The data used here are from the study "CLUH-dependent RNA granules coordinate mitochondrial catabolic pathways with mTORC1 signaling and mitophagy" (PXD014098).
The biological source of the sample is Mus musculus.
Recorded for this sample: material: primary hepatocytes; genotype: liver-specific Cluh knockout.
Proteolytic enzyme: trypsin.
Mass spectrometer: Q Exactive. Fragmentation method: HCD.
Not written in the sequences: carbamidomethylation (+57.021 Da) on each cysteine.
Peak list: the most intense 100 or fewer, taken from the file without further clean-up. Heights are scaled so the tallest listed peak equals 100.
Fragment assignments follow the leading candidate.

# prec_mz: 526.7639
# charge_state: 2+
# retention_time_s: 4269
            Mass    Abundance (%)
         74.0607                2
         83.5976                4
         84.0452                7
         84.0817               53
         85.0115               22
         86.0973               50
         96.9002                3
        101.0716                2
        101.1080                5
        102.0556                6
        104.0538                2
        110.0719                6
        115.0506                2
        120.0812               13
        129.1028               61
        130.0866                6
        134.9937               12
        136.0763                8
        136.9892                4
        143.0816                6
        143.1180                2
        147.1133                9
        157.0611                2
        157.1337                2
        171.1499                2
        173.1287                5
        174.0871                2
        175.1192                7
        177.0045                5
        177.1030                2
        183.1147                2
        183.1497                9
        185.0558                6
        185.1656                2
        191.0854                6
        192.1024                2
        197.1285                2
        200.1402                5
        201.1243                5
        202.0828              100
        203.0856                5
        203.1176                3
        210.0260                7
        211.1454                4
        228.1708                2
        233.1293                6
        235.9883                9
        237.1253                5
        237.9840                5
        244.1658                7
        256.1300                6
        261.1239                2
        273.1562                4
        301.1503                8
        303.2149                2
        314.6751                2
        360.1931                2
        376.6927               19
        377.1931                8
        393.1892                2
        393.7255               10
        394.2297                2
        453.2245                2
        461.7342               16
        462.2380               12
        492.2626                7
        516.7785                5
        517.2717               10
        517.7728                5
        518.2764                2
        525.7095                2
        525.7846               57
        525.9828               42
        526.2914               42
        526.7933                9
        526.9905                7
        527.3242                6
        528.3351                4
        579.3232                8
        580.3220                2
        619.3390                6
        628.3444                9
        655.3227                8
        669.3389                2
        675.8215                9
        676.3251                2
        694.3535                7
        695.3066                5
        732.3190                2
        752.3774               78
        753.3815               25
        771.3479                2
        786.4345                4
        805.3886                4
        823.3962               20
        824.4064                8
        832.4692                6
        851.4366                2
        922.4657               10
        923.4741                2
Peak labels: 175.1192 -> y1 +R; 393.1892 -> y3 +MS; 492.2626 -> y4 +V; 655.3227 -> y5 +Y; 752.3774 -> y6 +P; 376.6927 -> y6++; 851.4366 -> y7 +V; 202.0828 -> b2 +SN; 301.1503 -> b3 +V; 185.0558 -> b2-NH3; 174.0871 -> a2; 273.1562 -> a3; 360.1931 -> int. VPY; 104.0538 -> immonium M; 136.0763 -> immonium Y; 203.0856 -> b2 iso1; 377.1931 -> y6++ iso1; 753.3815 -> y6 iso1
Rank 1: SNVPYVMSR (0.99)
Molecular formula: C45H73N13O14S; Calculated monoisotopic mass: 1051.5121 Da; Share of listed intensity explained: 29%; Bonds covered: 6 of 8; Protein's organism: Mus musculus; Neutral mass: 1051.513 Da; Cleavage: one end was not made by the enzyme